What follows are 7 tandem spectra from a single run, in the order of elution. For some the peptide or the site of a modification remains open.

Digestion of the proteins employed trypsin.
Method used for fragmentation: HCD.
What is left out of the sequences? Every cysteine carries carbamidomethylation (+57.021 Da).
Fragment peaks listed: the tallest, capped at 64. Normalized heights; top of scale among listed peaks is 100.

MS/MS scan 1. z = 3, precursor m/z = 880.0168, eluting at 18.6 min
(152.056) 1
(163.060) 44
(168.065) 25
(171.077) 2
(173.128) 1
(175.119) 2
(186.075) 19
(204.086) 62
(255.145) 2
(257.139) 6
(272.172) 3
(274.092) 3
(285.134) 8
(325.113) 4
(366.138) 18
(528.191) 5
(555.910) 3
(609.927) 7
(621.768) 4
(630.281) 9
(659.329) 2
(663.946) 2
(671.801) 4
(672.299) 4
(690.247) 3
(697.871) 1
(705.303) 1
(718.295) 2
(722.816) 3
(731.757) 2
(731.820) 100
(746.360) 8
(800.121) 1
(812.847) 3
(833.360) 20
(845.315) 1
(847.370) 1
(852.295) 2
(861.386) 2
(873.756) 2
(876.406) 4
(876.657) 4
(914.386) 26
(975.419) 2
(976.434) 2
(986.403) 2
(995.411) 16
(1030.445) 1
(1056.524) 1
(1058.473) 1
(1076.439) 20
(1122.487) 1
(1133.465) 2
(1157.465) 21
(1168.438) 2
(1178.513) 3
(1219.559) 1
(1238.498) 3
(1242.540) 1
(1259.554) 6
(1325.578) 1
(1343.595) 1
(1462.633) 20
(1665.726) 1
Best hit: HFN[+1378.4757]DSGACVPR
How sure: 90%
Error: +0.6 ppm
Share of listed intensity explained: 74%
Bond coverage: 7 of 10
Interpreted peaks: Y1++ (731.820); HexNAc (204.086); Y3++ (914.386); HexNAc-2H2O (168.065); Y2++ (833.360); Y1 (1462.633); Y5++ (1076.439); HexNAc-H2O (186.075); HexHexNAc (366.138); Y4++ (995.411); Y0++ (630.281); b2 (285.134); y7 (746.360); Y3+++ (609.927); a2 (257.139); Y0 (1259.554); Hex2HexNAc (528.191); y2 (272.172); Y2+++ (555.910); y8 (861.386); y1 (175.119); Y4+++ (663.946); y6 (659.329); y2-NH3 (255.145); y10 (1122.487); Y2 (1665.726)

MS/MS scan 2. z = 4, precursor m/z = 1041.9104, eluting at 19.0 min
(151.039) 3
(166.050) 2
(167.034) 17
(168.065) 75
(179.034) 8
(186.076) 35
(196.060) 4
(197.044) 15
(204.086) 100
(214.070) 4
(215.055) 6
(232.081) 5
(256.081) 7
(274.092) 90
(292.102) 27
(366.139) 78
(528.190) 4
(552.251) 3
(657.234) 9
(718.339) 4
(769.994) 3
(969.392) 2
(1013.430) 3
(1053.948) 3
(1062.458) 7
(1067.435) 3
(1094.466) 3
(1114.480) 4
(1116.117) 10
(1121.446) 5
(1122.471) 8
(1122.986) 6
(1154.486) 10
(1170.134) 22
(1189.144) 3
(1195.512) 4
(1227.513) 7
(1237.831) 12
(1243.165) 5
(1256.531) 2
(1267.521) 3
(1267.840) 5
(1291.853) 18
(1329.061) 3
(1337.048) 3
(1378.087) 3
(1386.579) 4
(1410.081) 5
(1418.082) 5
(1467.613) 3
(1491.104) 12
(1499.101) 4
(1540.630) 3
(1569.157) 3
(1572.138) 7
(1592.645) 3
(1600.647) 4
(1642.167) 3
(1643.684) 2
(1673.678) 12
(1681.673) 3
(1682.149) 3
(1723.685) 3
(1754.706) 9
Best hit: unassigned

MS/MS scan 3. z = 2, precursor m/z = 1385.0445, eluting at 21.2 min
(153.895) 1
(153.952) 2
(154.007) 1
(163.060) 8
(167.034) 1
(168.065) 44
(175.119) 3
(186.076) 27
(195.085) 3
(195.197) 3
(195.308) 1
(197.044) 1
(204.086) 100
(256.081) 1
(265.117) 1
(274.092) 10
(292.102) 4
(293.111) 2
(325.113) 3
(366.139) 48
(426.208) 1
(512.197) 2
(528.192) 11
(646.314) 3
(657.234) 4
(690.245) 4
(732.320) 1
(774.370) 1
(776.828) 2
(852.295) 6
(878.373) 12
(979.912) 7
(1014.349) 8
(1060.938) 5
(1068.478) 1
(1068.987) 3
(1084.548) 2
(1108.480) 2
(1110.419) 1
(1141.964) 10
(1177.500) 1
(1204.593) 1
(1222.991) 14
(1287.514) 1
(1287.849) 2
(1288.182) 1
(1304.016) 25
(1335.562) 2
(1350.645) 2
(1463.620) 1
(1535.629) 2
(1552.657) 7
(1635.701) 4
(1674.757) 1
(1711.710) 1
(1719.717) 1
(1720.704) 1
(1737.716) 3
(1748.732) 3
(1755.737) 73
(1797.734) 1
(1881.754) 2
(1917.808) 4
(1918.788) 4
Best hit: YEQGTGCWQGPNR, glycosylated (about 1216 Da of glycan, composition uncertain)
How sure: 90%
Interpreted peaks: HexNAc (204.086); Y1 (1755.737); HexHexNAc (366.139); HexNAc-2H2O (168.065); HexNAc-H2O (186.076); Y5++ (1222.991); Y1++ (878.373); Hex2HexNAc (528.192); Y4++ (1141.964); Y0 (1552.657); Y2++ (979.912); Y3++ (1060.938); y1 (175.119); Y0++ (776.828); b2 (293.111); b9 (1110.419); a2 (265.117); y4-NH3 (426.208)

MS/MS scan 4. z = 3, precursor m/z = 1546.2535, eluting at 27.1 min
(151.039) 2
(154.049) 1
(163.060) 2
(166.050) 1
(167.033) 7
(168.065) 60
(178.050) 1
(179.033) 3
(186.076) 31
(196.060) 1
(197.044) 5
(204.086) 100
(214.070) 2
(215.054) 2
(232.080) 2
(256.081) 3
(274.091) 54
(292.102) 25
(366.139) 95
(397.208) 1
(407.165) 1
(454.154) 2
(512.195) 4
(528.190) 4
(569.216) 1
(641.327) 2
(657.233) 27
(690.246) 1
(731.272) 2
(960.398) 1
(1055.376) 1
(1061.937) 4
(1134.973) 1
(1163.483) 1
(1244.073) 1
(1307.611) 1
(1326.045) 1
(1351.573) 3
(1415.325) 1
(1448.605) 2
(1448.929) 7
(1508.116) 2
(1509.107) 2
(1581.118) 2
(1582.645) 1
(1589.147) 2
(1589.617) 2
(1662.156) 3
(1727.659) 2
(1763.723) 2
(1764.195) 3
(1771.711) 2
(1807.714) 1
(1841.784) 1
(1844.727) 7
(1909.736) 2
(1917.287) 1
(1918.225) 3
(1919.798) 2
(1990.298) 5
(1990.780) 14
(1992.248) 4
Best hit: no peptide assigned

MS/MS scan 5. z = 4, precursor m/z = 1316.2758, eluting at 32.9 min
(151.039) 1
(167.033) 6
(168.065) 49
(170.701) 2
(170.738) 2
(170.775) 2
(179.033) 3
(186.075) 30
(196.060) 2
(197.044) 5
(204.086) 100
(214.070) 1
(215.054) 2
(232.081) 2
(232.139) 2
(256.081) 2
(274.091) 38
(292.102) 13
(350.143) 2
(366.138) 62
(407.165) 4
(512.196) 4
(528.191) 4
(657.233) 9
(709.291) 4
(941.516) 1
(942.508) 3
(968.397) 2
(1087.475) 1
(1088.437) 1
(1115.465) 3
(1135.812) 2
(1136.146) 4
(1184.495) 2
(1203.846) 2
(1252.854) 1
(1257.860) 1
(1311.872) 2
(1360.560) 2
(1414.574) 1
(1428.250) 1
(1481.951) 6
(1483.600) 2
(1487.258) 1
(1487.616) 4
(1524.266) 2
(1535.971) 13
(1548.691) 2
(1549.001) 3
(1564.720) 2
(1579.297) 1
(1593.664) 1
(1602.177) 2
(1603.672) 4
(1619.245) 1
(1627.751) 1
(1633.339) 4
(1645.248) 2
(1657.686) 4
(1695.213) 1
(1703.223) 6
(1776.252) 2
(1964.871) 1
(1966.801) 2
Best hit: GGNSNGALCHFPFLYNNHN[+2059.7349]YTDCTSEGR
How sure: 90%
Error: -0.5 ppm
Share of listed intensity explained: 76%
Bond coverage: 5 of 27
Interpreted peaks: HexNAc (204.086); HexHexNAc (366.138); HexNAc-2H2O (168.065); NeuAc-H2O (274.091); HexNAc-H2O (186.075); NeuAc (292.102); HexHexNAcNeuAc (657.233); Y1++ (1703.223); y6 (709.291); Hex2HexNAc (528.191); Y1+++ isotope (1136.146); HexHexNAcFuc (512.196); b11 (1115.465); Y1+Fuc++ (1776.252); Y4++ (1966.801); b10 (968.397); y2 (232.139); Y1+++ (1135.812); Y1+Fuc+++ (1184.495); y9 (1088.437); a11 (1087.475)

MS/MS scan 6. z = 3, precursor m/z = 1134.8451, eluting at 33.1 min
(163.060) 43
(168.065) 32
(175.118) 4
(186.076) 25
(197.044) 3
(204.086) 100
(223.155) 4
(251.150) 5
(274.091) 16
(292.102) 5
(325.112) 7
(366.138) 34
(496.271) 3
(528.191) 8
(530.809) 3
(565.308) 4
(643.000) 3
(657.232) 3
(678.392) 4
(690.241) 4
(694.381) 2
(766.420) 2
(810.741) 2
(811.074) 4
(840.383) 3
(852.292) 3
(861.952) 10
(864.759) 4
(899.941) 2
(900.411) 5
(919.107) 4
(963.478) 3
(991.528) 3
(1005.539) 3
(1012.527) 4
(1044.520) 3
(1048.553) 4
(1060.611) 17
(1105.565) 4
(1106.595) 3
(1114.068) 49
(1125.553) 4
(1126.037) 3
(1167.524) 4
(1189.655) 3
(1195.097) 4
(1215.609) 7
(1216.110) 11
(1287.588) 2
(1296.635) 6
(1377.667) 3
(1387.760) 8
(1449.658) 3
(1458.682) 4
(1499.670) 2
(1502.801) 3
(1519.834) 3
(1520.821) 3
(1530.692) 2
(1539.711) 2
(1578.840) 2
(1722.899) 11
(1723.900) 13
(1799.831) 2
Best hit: HLNASNPTEPATIIFTAAR carrying about 1378 Da of N-glycan of unsettled composition
How sure: 90%
Interpreted peaks: HexNAc (204.086); Y1++ (1114.068); HexHexNAc (366.138); HexNAc-2H2O (168.065); HexNAc-H2O (186.076); y10 (1060.611); Y2++ isotope (1216.110); Hex2HexNAc (528.191); y13 (1387.760); Y2++ (1215.609); Y3++ (1296.635); b2 (251.150); y1 (175.118); y6 (678.392); Y0++ (1012.527); y5 (565.308); Y2+++ isotope (811.074); a2 (223.155); Y3+++ (864.759); Y5++ (1458.682); y11 (1189.655); Y4++ (1377.667); y10++ (530.809); Y2+++ (810.741); y13++ (694.381)

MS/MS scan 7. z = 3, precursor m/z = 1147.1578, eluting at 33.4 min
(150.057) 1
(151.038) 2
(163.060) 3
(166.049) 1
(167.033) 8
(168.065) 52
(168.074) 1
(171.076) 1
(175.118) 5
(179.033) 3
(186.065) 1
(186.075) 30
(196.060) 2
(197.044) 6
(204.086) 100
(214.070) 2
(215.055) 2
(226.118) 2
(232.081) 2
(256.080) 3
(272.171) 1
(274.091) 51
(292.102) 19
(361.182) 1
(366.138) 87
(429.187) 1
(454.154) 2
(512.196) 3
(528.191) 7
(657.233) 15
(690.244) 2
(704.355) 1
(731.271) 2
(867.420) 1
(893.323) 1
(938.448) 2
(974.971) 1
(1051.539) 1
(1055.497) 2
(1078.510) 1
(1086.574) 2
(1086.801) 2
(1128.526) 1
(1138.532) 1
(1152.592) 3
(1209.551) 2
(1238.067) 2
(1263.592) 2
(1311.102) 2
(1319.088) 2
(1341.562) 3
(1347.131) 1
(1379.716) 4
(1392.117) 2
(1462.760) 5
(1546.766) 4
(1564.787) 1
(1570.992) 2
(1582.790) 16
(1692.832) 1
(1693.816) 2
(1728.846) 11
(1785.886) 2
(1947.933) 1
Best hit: N[+2059.7349]ITLAYTLEADR
How sure: 90%
Error: +2.1 ppm
Share of listed intensity explained: 82%
Bond coverage: 7 of 11
Interpreted peaks: HexNAc (204.086); HexHexNAc (366.138); HexNAc-2H2O (168.065); NeuAc-H2O (274.091); HexNAc-H2O (186.075); NeuAc (292.102); Y1 (1582.790); HexHexNAcNeuAc (657.233); Y1+Fuc (1728.846); Hex2HexNAc (528.191); y1 (175.118); Y0 (1379.716); HexHexNAcFuc (512.196); y10 (1152.592); y8 (938.448); Y4++ (1055.497); y7 (867.420); Y3 (1947.933); y6 (704.355); y3 (361.182); y9 (1051.539)